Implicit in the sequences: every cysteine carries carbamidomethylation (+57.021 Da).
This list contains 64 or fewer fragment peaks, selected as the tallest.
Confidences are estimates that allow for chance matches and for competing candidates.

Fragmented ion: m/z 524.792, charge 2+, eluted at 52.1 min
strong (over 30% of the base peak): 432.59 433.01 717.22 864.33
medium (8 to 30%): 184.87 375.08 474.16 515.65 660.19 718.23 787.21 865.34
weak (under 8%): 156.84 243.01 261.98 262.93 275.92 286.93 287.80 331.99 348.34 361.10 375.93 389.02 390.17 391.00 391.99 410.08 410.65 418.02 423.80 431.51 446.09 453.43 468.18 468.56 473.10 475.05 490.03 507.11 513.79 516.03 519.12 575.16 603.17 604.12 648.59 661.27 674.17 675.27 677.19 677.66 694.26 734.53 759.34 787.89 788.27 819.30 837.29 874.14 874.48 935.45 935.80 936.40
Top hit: LAFGGEVISR - 85% / LAFGGELVSR - 10%
The fragments do not clearly separate these candidates.
Chemical formula: C47H77N13O14 | Calculated mass: 1047.5713 Da | Matched intensity: 73% | Backbone bonds with an ion: 8 of 9 | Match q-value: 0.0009 | Measured neutral mass: 1047.569 Da | Residues the ladder does not order: S9-R10
Ion assignments, assuming the first:
- b2, 184.87
- y2, 261.98
- b3, 331.99
- a4, 361.10
- y3, 375.08
- y3 iso1, 375.93
- b4, 389.02
- b4 iso1, 390.17
- a5, 418.02
- y8 2+, 432.59
- y9 2+, 468.18
- y4, 474.16
- y4 iso1, 475.05
- prec-H2O 2+, 515.65
- b6, 575.16
- y5, 603.17
- y5 iso1, 604.12
- y6, 660.19
- y6 iso1, 661.27
- b7, 674.17
- b7 iso1, 675.27
- y7, 717.22
- y7 iso1, 718.23
- b8, 787.21
- y8, 864.33
- y8 iso1, 865.34
- y9, 935.45

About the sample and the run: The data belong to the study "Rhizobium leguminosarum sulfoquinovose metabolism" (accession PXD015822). The sample derives from Rhizobium cf. leguminosarum. The sample: material: whole cell lysate; treatment: sulfoquinovose. Peptides were produced with trypsin as the protease. Instrument used: LTQ Orbitrap Elite. Fragmentation used: CID. Fragment tolerance: 0.5 m/z.